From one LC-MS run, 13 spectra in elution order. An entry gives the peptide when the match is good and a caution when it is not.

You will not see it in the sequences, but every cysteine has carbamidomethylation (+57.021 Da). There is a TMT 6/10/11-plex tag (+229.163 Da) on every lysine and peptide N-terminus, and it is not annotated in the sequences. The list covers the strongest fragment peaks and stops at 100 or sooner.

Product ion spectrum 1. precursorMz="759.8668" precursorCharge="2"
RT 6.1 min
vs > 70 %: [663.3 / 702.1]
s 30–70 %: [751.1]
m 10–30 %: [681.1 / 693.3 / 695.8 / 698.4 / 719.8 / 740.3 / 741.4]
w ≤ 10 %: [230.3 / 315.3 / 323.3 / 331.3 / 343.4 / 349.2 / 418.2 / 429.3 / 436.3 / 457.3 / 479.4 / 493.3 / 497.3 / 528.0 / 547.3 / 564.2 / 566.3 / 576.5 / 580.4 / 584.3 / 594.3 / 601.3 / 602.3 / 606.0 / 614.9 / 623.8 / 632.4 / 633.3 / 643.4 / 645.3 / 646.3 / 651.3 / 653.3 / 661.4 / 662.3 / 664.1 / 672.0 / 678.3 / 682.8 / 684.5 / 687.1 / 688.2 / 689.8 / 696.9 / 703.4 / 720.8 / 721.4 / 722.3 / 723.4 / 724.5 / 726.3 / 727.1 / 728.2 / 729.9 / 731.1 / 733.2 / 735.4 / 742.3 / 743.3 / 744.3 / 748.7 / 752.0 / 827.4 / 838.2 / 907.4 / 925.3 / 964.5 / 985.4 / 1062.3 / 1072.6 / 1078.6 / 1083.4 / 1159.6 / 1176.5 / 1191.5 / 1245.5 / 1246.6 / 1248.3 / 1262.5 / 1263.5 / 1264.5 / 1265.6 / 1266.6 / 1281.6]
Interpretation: LNHS[Phospho]PPQSSSR, 90%
Assignments: 343.4 = b1; 436.3 = y4; 457.3 = b2; 564.2 = y5; 566.3 = a3; 576.5 = b3-H2O; 594.3 = b3; 661.4 = y6; 663.3 = b4-H3PO4; 664.1 = b4-H3PO4 isotope; 740.3 = y7-H2O; 741.4 = y7-H2O isotope; 751.1 = precursor-H2O++; 827.4 = y8-H3PO4; 925.3 = y8; 964.5 = y9-H3PO4; 1062.3 = y9; 1072.6 = b8-H3PO4; 1078.6 = y10-H3PO4; 1159.6 = b9-H3PO4

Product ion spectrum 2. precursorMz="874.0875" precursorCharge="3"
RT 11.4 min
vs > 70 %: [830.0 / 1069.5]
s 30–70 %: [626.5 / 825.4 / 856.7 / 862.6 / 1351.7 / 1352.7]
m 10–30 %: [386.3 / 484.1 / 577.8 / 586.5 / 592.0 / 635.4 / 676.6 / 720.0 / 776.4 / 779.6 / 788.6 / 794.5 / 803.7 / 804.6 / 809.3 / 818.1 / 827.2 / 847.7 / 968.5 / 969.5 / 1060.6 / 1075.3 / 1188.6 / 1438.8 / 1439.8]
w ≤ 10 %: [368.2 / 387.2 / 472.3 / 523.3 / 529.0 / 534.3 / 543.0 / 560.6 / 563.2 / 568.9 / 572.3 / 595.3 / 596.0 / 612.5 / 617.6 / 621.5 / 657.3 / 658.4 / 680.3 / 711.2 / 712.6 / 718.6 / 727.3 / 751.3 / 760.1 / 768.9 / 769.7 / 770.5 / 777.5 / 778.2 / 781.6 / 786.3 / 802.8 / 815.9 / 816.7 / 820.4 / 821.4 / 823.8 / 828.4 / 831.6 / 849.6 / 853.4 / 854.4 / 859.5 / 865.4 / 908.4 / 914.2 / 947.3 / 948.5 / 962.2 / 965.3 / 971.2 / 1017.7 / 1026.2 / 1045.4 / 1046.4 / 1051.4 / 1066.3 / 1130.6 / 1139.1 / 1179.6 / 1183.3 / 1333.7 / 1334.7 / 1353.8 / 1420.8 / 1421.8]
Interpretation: SS[Phospho]PVNNHHSPGQTPTLGQPEAR, 80%; alternatively S[Phospho]SPVNNHHSPGQTPTLGQPEAR, 20%
The doubt is over which residue is modified.
Assignments (top candidate): 386.3 = b2-H3PO4; 387.2 = b2-H3PO4 isotope; 472.3 = y4; 484.1 = b2; 543.0 = b8-H3PO4++; 563.2 = b3-H2O; 586.5 = b9-H3PO4++; 592.0 = b8++; 657.3 = y6; 658.4 = y6 isotope; 676.6 = y13++; 680.3 = b4; 720.0 = y14++; 727.3 = b12-H3PO4++; 770.5 = y7; 776.4 = b12++ or b5-H2O; 779.6 = y15-H2O++; 788.6 = y15++; 794.5 = b5; 818.1 = b13-H2O++; 827.2 = b13++; 853.4 = y8-H2O; 856.7 = y16++; 908.4 = b6; 968.5 = y9; 969.5 = y9 isotope; 1026.2 = b18-H3PO4++; 1045.4 = b7; 1046.4 = b7 isotope; 1069.5 = y10; 1075.3 = b18++; 1139.1 = b20-H3PO4++; 1351.7 = y13; 1352.7 = y13 isotope; 1438.8 = y14; 1439.8 = y14 isotope

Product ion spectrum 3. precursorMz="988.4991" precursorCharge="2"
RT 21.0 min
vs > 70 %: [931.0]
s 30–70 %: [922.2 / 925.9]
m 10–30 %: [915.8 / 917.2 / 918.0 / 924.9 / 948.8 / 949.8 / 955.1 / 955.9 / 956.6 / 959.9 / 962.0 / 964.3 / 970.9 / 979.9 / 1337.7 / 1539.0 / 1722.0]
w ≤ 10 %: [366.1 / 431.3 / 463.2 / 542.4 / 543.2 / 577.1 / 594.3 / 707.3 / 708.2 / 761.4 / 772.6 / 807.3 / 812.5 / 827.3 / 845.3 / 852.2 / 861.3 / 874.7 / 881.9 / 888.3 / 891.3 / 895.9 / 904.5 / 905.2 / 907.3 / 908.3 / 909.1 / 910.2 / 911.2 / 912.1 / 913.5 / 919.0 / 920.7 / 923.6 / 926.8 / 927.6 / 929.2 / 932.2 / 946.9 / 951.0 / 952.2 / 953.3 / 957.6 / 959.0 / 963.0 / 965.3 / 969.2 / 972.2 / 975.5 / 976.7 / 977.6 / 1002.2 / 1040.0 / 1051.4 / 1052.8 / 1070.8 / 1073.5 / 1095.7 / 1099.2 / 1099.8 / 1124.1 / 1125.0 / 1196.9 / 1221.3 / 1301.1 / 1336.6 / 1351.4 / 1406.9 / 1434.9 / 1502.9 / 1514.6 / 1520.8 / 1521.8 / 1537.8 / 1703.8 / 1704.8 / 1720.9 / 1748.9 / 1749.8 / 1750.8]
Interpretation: SRS[Phospho]PSTESQLMSK, 60%; alternatively S[Phospho]RSPSTESQLMSK, 20%; alternatively SRSPS[Phospho]TESQLMSK, 10%; alternatively SRSPSTES[Phospho]QLMSK, 5%
The doubt is over which residue is modified.
Assignments (top candidate): 542.4 = b3-H3PO4; 543.2 = b3-H3PO4 isotope; 594.3 = y3; 707.3 = y4; 807.3 = b5-NH3; 827.3 = b6-H3PO4; 904.5 = y6-H2O; 922.2 = y6; 956.6 = b7-H3PO4; 957.6 = b7-H3PO4 isotope; 1051.4 = y7; 1336.6 = y10; 1502.9 = b12-H3PO4

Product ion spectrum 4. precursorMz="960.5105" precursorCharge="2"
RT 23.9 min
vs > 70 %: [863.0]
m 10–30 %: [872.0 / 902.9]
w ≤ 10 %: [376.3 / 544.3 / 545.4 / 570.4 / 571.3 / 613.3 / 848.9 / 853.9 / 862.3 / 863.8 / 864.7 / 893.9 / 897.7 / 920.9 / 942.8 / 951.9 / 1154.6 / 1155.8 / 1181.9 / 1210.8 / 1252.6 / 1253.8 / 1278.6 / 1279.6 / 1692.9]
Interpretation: SALS[Phospho]PSKS[Phospho]PAK, 65%; alternatively S[Phospho]ALSPSKS[Phospho]PAK, 15%; alternatively something else, 20%
The doubt is over which residue is modified.
Assignments (top candidate): 376.3 = y1; 544.3 = y3; 545.4 = y3 isotope; 570.4 = b4-H3PO4; 613.3 = y4-H3PO4; 1154.6 = y7-H3PO4; 1155.8 = y6; 1278.6 = b8-H3PO4

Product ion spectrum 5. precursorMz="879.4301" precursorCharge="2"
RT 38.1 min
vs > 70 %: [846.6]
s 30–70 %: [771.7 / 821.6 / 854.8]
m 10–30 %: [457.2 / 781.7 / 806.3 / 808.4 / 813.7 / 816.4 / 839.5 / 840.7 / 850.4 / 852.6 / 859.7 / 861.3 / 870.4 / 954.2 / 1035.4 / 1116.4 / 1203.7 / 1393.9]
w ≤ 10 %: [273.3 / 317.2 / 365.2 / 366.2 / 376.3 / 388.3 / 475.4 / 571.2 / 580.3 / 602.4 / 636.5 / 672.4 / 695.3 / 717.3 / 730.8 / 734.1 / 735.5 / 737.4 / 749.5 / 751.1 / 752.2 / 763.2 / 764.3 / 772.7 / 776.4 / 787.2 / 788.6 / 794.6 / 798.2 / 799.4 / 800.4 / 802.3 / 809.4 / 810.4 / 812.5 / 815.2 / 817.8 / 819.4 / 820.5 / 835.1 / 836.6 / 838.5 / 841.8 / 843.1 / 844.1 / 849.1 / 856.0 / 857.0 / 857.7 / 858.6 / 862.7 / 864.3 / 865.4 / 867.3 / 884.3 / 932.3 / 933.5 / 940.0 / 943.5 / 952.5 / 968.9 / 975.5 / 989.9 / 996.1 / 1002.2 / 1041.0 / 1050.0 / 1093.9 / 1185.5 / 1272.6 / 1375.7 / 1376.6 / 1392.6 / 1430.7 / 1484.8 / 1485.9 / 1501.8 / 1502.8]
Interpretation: SAS[Phospho]PYHGFTIVNR, 98%
Assignments: 317.2 = b1; 457.2 = b3-H3PO4; 602.4 = y5; 717.3 = b5-H3PO4; 749.5 = y6; 806.3 = y7; 815.2 = b5; 870.4 = precursor-H2O++; 943.5 = y8; 952.5 = b6; 1203.7 = y10

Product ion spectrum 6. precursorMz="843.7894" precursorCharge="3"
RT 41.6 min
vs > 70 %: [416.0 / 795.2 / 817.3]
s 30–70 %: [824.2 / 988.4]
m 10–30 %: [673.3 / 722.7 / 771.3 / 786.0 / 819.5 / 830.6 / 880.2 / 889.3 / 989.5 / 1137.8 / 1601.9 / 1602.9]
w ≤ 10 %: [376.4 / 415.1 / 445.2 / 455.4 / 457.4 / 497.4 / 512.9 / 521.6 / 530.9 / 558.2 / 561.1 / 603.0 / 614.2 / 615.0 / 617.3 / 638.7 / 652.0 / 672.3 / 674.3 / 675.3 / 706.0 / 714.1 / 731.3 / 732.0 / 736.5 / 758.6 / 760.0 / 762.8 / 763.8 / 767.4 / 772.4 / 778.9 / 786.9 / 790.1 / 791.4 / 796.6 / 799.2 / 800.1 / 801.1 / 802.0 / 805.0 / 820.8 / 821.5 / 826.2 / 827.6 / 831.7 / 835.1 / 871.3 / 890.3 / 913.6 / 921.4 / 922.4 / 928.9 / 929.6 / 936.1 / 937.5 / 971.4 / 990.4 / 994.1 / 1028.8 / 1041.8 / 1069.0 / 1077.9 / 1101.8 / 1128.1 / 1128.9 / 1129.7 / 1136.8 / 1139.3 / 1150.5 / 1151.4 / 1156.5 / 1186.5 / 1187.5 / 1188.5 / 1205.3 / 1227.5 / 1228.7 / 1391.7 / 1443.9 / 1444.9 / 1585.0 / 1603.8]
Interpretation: NTLDSEVPAAYQT[Phospho]PKK, 99%
Assignments: 376.4 = y1; 416.0 = y3++; 445.2 = b2; 558.2 = b3; 673.3 = b4; 674.3 = b4 isotope; 722.7 = y9-H3PO4++ or y8++; 771.3 = y9++; 820.8 = y10++; 830.6 = y3; 831.7 = y3 isotope; 880.2 = y12-H3PO4++; 889.3 = b6; 890.3 = b6 isotope; 913.6 = y4-H3PO4; 928.9 = y12++; 937.5 = y13-H3PO4++; 988.4 = b7; 989.5 = b7 isotope; 994.1 = y14-H3PO4++; 1028.8 = b15-H3PO4++; 1041.8 = y5-H3PO4; 1156.5 = b9; 1227.5 = b10; 1228.7 = b10 isotope; 1443.9 = y9-H3PO4; 1601.9 = b13-H3PO4; 1602.9 = b13-H3PO4 isotope

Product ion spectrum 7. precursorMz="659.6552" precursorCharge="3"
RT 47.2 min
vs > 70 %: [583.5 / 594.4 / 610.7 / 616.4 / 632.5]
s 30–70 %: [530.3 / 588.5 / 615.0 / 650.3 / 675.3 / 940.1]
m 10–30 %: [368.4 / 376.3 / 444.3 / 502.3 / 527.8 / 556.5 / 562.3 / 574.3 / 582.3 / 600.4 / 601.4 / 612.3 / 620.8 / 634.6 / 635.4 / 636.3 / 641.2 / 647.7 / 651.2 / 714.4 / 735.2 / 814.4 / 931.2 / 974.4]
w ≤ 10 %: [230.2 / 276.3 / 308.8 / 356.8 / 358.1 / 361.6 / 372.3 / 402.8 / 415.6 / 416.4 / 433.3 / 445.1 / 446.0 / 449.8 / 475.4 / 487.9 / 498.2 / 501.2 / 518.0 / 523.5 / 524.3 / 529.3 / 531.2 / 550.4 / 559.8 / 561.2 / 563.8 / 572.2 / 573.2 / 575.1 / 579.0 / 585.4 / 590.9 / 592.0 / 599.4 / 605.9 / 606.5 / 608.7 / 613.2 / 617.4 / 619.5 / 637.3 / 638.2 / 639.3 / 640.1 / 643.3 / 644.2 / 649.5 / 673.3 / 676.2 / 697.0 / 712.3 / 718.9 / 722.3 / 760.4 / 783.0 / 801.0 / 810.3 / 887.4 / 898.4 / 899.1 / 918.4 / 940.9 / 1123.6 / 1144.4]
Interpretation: QPPVYCTS[Phospho]PDFK, 70%; alternatively QPPVYCT[Phospho]SPDFK, 15%
The doubt is over which residue is modified.
Assignments (top candidate): 368.4 = y4++; 376.3 = y1; 487.9 = b6++; 502.3 = y6++; 523.5 = y2; 582.3 = y7++; 615.0 = y8-H3PO4++; 638.2 = y3; 735.2 = y4; 810.3 = y11++; 814.4 = b5; 974.4 = b6; 1144.4 = b8-H3PO4

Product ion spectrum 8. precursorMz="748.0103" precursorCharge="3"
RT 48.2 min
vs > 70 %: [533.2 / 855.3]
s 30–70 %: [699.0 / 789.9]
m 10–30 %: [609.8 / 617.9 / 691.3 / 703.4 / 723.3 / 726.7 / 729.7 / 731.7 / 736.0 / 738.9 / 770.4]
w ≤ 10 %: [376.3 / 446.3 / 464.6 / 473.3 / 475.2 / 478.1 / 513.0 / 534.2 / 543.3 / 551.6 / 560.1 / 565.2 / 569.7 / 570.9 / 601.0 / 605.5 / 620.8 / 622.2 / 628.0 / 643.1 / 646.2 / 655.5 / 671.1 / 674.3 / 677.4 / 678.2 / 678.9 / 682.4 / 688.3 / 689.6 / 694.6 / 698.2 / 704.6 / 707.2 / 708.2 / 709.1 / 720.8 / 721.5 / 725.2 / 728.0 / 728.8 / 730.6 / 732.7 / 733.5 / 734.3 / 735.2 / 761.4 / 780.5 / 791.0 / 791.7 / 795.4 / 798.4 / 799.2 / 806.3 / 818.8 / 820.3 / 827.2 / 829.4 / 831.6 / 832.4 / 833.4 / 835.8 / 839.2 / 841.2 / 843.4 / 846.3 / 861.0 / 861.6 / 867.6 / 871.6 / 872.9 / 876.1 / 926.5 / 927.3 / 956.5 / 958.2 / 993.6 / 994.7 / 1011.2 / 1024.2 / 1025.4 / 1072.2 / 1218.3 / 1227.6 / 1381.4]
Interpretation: SSSMSS[Phospho]LTGAYASGIPSSSR, 60%; alternatively SSSMS[Phospho]SLTGAYASGIPSSSR, 15%; alternatively SSSMSSLT[Phospho]GAYASGIPSSSR, 15%
The doubt is over which residue is modified.
Assignments (top candidate): 533.2 = y5; 534.2 = y5 isotope; 609.8 = b10++; 622.2 = b4; 646.2 = y6; 691.3 = b11++ or b5-H2O; 703.4 = y7; 704.6 = y7 isotope; 709.1 = b5; 726.7 = b12++; 770.4 = b13++; 789.9 = b14-H2O++; 799.2 = b14++; 855.3 = b15++; 1218.3 = b10; 1381.4 = b11

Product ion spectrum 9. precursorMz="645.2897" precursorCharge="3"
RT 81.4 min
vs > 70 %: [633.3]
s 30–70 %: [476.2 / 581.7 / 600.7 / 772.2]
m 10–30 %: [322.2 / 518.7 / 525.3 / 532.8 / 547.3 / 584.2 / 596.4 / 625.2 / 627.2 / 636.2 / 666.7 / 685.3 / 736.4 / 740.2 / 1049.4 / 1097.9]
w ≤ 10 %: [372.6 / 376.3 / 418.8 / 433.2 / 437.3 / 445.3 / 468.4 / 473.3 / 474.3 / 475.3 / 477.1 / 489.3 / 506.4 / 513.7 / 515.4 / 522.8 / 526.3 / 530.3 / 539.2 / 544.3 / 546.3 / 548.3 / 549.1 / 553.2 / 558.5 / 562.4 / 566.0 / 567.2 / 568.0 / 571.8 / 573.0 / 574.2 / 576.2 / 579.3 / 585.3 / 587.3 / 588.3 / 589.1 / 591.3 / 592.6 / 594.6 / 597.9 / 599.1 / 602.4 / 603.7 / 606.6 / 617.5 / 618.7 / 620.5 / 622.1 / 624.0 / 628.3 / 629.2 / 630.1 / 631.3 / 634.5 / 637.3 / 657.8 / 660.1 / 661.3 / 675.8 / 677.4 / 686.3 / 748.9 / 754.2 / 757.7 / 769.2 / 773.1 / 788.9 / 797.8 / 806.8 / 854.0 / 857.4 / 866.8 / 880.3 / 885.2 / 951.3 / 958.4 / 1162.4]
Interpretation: YLGGS[Phospho]M[Oxidation]DLSTFDFR, 99%
Assignments: 322.2 = y2; 437.3 = y3; 476.2 = b7-H3PO4++; 506.4 = b2; 525.3 = b7++; 532.8 = b8-H3PO4++; 567.2 = y4-NH3; 581.7 = b8++; 584.2 = y4; 585.3 = y4 isotope; 625.2 = b9++; 627.2 = b10-H3PO4++; 666.7 = b10-H2O++; 685.3 = y5; 740.2 = b11-H2O++; 772.2 = y6; 773.1 = y6 isotope; 951.3 = b7-H3PO4; 1049.4 = b7; 1162.4 = b8

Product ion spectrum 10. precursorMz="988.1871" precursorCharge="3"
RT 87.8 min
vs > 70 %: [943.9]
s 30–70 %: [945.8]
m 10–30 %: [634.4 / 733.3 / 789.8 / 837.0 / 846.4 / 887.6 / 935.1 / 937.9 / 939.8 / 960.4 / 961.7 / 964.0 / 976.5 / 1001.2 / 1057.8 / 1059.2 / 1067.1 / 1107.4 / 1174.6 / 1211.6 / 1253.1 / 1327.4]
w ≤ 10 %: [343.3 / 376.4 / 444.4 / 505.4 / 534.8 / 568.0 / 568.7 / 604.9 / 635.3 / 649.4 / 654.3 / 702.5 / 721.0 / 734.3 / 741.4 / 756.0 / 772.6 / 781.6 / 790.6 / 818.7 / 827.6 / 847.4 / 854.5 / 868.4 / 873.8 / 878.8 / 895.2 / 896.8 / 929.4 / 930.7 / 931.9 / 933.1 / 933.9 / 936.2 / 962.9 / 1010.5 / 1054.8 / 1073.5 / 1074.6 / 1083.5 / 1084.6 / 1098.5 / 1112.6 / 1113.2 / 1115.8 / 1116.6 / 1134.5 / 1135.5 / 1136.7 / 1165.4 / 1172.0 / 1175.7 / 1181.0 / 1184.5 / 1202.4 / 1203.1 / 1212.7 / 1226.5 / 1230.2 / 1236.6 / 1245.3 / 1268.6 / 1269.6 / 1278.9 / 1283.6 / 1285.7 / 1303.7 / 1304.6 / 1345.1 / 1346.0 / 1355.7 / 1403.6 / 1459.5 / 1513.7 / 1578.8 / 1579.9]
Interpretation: ITPLSLQTQGSS[Phospho]HETLNIVEEK, 65%; alternatively ITPLSLQTQGS[Phospho]SHETLNIVEEK, 30%
The doubt is over which residue is modified.
Assignments (top candidate): 343.3 = b1; 505.4 = y2; 634.4 = y3; 635.3 = y3 isotope; 654.3 = b4; 721.0 = y10++; 733.3 = y4; 734.3 = y4 isotope; 741.4 = b5; 781.6 = b13-H3PO4++; 846.4 = y5; 847.4 = y5 isotope; 854.5 = b6; 895.2 = b14++; 945.8 = b15++; 960.4 = y6; 1054.8 = y16++; 1059.2 = b17++; 1067.1 = b18-H3PO4++; 1073.5 = y7; 1115.8 = b18++ or b19-H3PO4++; 1174.6 = y8; 1175.7 = y8 isotope; 1181.0 = b20-H3PO4++; 1211.6 = b9 or y19++; 1245.3 = b21-H3PO4++; 1268.6 = b10; 1269.6 = b10 isotope; 1303.7 = y9; 1355.7 = b11

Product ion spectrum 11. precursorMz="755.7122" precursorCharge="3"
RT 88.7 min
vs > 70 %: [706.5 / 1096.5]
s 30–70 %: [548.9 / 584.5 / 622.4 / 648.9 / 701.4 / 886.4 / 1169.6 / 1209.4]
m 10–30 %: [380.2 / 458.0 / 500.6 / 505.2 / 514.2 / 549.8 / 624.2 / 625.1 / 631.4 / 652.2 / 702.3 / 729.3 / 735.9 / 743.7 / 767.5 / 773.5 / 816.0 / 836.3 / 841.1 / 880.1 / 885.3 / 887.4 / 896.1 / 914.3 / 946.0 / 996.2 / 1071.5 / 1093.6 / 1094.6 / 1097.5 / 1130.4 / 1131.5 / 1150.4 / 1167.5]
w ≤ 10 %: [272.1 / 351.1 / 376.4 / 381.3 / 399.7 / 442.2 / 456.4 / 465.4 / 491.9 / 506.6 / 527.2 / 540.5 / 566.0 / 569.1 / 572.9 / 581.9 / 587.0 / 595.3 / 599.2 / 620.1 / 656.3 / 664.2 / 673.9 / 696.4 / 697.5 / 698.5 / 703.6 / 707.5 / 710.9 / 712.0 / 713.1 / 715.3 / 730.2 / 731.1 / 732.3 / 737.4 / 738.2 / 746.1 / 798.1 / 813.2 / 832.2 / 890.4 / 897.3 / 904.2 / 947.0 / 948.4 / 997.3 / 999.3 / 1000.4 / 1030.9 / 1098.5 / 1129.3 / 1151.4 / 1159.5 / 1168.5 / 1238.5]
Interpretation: TSS[Phospho]LDTLAAPYLAGHWPR, 45%; alternatively TS[Phospho]SLDTLAAPYLAGHWPR, 40%; alternatively T[Phospho]SSLDTLAAPYLAGHWPR, 5%; alternatively TSSLDT[Phospho]LAAPYLAGHWPR, 5%
The doubt is over which residue is modified.
Assignments (top candidate): 272.1 = y2; 548.9 = y9++; 584.5 = y10++; 595.3 = y4; 652.2 = y5; 706.5 = b11-H2O++; 813.2 = b5; 836.3 = y7; 841.1 = y15++; 886.4 = a6; 904.2 = b15++; 914.3 = b6; 948.4 = b16-H3PO4++; 1000.4 = b8-H3PO4; 1071.5 = b9-H3PO4; 1096.5 = y9; 1097.5 = y9 isotope; 1167.5 = y10; 1169.6 = b9; 1238.5 = y11

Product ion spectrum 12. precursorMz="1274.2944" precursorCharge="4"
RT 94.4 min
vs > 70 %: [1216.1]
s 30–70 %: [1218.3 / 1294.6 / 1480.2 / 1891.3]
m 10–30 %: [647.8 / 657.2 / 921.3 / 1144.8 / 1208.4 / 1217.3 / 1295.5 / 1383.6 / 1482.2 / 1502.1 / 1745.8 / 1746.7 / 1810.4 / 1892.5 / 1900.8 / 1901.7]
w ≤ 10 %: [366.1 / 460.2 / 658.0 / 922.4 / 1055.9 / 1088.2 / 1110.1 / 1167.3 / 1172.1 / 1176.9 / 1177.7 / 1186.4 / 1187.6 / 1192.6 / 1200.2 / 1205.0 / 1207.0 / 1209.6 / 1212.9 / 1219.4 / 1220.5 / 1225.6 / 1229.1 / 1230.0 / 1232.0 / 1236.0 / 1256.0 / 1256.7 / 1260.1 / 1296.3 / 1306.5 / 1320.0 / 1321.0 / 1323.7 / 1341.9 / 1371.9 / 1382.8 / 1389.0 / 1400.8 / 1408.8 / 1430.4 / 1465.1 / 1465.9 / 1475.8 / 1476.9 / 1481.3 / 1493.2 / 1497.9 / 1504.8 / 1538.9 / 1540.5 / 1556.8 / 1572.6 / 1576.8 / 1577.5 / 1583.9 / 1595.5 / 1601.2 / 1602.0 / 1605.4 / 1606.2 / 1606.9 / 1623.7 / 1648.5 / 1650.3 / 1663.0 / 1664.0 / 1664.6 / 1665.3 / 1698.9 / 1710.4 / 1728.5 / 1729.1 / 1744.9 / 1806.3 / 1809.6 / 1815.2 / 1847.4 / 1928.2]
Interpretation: DDPPTHSQPDS[Phospho]DDEAEEIQWS[Phospho]DDENTATLTAPEFPEFATK, 15%; alternatively DDPPTHS[Phospho]QPDSDDEAEEIQWS[Phospho]DDENTATLTAPEFPEFATK, 10%; alternatively DDPPT[Phospho]HSQPDSDDEAEEIQWS[Phospho]DDENTATLTAPEFPEFATK, 10%; alternatively DDPPTHSQPDS[Phospho]DDEAEEIQWSDDENTAT[Phospho]LTAPEFPEFATK, 5%; alternatively something else, 60%
The doubt is over which residue is modified.
Assignments (top candidate): 460.2 = b2; 647.8 = y9++; 921.3 = y6; 922.4 = y6 isotope; 1144.8 = b18++; 1187.6 = b9-NH3; 1208.4 = b19++; 1294.6 = y9; 1295.5 = y9 isotope; 1572.6 = b25-H3PO4++; 1664.0 = y13-NH3 or b26-NH3++; 1900.8 = b31++

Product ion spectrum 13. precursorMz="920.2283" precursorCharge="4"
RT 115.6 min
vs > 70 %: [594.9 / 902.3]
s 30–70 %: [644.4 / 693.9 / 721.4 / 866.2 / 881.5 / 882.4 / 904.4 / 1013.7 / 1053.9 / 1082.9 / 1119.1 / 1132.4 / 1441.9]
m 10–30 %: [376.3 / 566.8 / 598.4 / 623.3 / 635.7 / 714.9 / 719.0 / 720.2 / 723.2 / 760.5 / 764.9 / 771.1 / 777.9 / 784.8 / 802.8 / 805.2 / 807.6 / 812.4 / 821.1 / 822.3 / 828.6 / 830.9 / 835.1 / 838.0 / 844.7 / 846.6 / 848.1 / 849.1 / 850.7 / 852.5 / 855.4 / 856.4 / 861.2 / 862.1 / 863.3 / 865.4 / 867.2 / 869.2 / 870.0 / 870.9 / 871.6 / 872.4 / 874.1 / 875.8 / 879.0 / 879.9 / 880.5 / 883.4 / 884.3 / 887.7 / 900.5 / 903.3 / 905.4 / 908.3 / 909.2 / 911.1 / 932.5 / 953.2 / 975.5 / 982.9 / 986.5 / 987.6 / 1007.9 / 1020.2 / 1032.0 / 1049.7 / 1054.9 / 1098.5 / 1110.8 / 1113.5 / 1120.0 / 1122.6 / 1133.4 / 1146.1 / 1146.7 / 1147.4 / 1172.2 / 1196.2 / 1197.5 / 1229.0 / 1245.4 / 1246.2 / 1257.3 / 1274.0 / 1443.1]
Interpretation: ATMAQNENVVVQPVVAENIPVIPLSDS[Phospho]PPPSR, 80%; alternatively ATMAQNENVVVQPVVAENIPVIPLSDSPPPS[Phospho]R, 10%; alternatively something else, 10%
The doubt is over which residue is modified.
Assignments (top candidate): 594.9 = b9++; 644.4 = b10++; 721.4 = y13++; 835.1 = y7 or y15++; 846.6 = b6; 975.5 = b7; 1053.9 = b18-H2O++; 1082.9 = y20++; 1119.1 = b19++; 1132.4 = y10; 1133.4 = y10 isotope; 1146.7 = y21++; 1196.2 = y22++; 1245.4 = y11 or y23++; 1274.0 = b22++; 1441.9 = y13

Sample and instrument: The sample derives from Homo sapiens. enzyme=trypsin. The instrument was Orbitrap Fusion Lumos, and the fragmentation method was CID. The fragment scans are low resolution (about ±0.5 m/z).